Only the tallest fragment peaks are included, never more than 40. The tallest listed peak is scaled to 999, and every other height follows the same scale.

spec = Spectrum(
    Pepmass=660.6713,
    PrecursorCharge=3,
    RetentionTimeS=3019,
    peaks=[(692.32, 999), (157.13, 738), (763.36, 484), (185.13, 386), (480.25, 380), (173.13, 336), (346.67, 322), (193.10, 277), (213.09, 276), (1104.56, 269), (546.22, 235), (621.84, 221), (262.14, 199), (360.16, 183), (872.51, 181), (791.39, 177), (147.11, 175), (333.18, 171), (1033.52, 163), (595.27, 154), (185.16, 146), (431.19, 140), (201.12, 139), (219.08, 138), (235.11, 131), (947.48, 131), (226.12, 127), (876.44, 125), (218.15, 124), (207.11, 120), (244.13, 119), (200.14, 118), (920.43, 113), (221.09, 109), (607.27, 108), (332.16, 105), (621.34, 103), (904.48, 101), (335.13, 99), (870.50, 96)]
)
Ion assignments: y1 at 147.11 | a2 at 157.13 | internal LS-CO at 173.13 | b2 at 185.13 | internal LS at 201.12 | internal SF-CO at 207.11 | internal PD at 213.09 | internal SF at 235.11 | y2-H2O at 244.13 | y2 at 262.14 | y3 at 333.18 | y6++ at 346.67 | internal PDF at 360.16 | internal APDF at 431.19 | y4 at 480.25 | internal PDFAD at 546.22 | y5 at 595.27 | y6 at 692.32 | y7 at 763.36 | b7 at 791.39 | y8 at 876.44 | b8 at 904.48 | y9 at 947.48 | b9 at 1033.52 | b10 at 1104.56
Match: ALSFDKEIEALAPDFADK
Match confidence: 99%
Other contenders: none close
PTMs: none
Precursor error: +1.7 ppm
Matched intensity: 76%
Bonds covered: 12 of 17
Protein match: Glutamine--fructose-6-phosphate aminotransferase [isomerizing] (glmS, B6EN88)
Residues: 449-466
Taxon: Aliivibrio salmonicida
Observed mass: 1978.992 Da
Order not fixed by the main ion series: A1-L2, S3-E7

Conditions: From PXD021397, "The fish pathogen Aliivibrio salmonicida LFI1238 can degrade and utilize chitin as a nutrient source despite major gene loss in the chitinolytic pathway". Source species: Aliivibrio salmonicida LFI1238. Conditions of this sample: strain: LFI1238; medium: minimal medium with 1% beta-chitin as sole carbon source; time: mid-exponential phase. The protease here was trypsin. The measurements used Q Exactive as the mass spectrometer and HCD for fragmentation.